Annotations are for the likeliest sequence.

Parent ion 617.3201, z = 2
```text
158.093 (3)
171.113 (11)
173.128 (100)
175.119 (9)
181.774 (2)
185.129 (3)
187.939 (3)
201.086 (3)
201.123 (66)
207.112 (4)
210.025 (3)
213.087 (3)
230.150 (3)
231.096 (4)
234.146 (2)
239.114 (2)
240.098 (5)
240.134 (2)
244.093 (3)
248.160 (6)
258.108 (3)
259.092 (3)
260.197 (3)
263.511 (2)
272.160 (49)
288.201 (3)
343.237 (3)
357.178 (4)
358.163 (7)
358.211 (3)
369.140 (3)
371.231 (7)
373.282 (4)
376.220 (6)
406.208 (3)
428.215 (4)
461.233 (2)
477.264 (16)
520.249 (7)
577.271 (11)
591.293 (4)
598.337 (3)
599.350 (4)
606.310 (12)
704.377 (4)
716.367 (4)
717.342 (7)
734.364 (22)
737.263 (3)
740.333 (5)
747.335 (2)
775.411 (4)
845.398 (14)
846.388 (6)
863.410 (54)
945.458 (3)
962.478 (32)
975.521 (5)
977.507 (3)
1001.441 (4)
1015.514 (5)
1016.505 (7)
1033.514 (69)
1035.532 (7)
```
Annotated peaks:
- 248.160: y2 +TK
- 376.220: y3 +Q
- 477.264: y4 +T
- 606.310: y5 +E
- 734.364: y6 +Q
- 863.410: y7 +E
- 962.478: y8 +V
- 1033.514: y9 +A
- 201.123: b2 +SI
- 272.160: b3 +A
- 371.231: b4 +V
- 230.150: y2-H2O
- 358.211: y3-H2O
- 717.342: y6-NH3
- 845.398: y7-H2O
- 846.388: y7-NH3
- 945.458: y8-NH3
- 173.128: a2
- 171.113: AV internal
- 185.129: IA internal
- 213.087: ET-H2O internal
- 231.096: ET internal
- 240.098: EQ-H2O internal
- 258.108: EQ internal
- 357.178: VEQ internal
- 428.215: AVEQ internal
Top candidate: SIAVEQETQTK - 99%
Modified residues: none | Chemical formula: C51H88N14O21 | Calculated mass: 1232.6248 Da | Precursor error: +0.6 ppm | Explained intensity: 77% | Bond coverage: 8 of 10 | Source protein: Porphobilinogen deaminase, chloroplastic (LOC104218424, A0A1U7VYY0) | Measured neutral mass: 1232.626 Da | Stretches of unproven order: S1-I2, T10-K11

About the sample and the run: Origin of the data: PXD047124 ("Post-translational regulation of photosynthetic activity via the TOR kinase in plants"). The sample derives from Nicotiana benthamiana. Experimental condition: material: leaf; treatment: biotin labelling; time: 30 min; extract: streptavidin enrichment of biotinylated proteins. Cleavage enzyme: trypsin. For these measurements the instrument was Q Exactive and fragmentation was done by HCD.